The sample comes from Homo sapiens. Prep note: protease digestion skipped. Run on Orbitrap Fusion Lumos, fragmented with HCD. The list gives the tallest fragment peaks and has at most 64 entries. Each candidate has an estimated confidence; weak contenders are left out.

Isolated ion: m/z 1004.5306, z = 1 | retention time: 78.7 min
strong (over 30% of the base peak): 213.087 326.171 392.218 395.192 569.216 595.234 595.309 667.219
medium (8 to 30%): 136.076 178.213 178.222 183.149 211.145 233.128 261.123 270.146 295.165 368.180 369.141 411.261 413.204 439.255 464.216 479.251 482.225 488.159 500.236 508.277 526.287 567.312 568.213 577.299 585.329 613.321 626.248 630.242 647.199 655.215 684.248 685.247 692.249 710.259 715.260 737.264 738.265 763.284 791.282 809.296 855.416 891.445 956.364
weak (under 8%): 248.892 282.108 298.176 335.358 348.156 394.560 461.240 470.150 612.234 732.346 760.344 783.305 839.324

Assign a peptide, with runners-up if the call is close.
IPDLSSPYL (0.99)

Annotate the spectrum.
b3 326.171, y3 392.218, b6-H2O 595.309, a4 411.261, b4 439.255, PDLSS internal 500.236, b6 613.321, y2 295.165, PDLS internal 413.204, y4 479.251, y8 891.445, b5-H2O 508.277, Imm-Y 136.076, b5 526.287, a2 183.149, b2 211.145, a3 298.176, y4-H2O 461.240, SPY internal 348.156

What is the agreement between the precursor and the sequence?
theoretical_mz=1004.5299; error=+0.7 ppm.